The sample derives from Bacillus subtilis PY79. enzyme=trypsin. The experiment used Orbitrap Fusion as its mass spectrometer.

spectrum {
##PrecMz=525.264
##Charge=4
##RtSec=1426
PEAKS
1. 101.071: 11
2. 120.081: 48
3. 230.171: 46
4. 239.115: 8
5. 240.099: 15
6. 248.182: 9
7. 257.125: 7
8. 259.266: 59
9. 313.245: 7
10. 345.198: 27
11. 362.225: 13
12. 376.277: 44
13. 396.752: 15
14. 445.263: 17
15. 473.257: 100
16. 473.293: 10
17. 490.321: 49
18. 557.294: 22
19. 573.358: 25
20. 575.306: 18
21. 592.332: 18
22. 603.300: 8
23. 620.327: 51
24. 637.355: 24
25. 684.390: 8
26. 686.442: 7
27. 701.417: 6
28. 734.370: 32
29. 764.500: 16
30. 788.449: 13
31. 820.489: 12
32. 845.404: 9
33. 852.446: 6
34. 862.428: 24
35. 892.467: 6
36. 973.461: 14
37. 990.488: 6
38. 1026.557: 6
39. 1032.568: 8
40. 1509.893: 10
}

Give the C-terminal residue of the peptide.
Lysine, written K.

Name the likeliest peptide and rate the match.
(tmt)-DQFNQQQQSQM(ox)NK(tmt), 99%

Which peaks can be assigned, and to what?
Imm-Q at 101.071, Imm-F at 120.081, tag ion at 230.171, QQ internal at 257.125, b1 at 345.198, y1 at 376.277, a2 at 445.263, b2 at 473.257, y2-NH3 at 473.293, y2 at 490.321, y3-CH4SO at 573.358, a3 at 592.332, b3-NH3 at 603.300, b3 at 620.327, y3 at 637.355, y4-CH4SO at 701.417, b4 at 734.370, y5-CH4SO at 788.449, b5-NH3 at 845.404, y5 at 852.446, b5 at 862.428, b6-NH3 at 973.461, b6 at 990.488

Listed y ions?
y1, y2, y3 and y5.

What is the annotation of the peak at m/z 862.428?
m/z 862.428 is assigned as b5, that is, the first 5 residues (DQFNQ), charge 1+.